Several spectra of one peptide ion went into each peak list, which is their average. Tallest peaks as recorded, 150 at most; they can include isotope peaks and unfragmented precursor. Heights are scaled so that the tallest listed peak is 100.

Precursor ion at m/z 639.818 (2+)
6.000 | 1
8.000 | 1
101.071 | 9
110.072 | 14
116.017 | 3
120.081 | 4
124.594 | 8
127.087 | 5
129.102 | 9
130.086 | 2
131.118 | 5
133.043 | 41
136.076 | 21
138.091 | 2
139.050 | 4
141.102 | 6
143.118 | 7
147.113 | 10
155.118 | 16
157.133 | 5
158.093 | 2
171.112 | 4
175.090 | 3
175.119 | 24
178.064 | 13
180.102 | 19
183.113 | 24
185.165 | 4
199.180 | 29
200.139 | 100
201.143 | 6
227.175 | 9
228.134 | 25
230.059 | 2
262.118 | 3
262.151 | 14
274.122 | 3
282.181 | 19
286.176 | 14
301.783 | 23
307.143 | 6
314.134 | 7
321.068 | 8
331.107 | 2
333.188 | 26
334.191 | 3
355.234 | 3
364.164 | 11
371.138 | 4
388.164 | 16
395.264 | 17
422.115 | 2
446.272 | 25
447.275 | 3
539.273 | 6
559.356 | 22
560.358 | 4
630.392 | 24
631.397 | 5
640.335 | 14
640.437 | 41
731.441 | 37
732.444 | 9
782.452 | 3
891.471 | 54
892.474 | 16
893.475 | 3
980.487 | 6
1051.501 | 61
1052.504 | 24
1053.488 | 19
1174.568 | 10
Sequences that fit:
#1 NLC[Carbamidomethyl]C[Carbamidomethyl]TALLASR 0.99
Molecular formula: C51H91N17O17S2 | Calculated mass: 1277.6220 Da | Share of listed intensity explained: 61% | Backbone bonds with an ion: 9 of 10 | Protein: Glycerol-3-phosphate acyltransferase (plsB, P0A7A7) | Species: Escherichia coli
Annotated peaks:
133.043 → C(cam) immonium
158.093 → y1-NH3
175.119 → y1
199.180 → internal LL-CO
200.139 → a2
201.143 → a2 iso1
227.175 → internal LL
228.134 → b2
262.151 → y2
274.122 → internal LC[Carbamidomethyl]
286.176 → internal TAL
321.068 → internal C[Carbamidomethyl]C[Carbamidomethyl]
333.188 → y3
334.191 → y3 iso1
371.138 → b3-NH3
388.164 → b3
422.115 → internal C[Carbamidomethyl]C[Carbamidomethyl]T
446.272 → y4
447.275 → y4 iso1
559.356 → y5
560.358 → y5 iso1
630.392 → y6
631.397 → y6 iso1
731.441 → y7
732.444 → y7 iso1
891.471 → y8
892.474 → y8 iso1
893.475 → y8 iso2
1051.501 → y9
1052.504 → y9 iso1

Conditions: Taxon: Escherichia coli. Spectra were acquired by HCD fragmentation.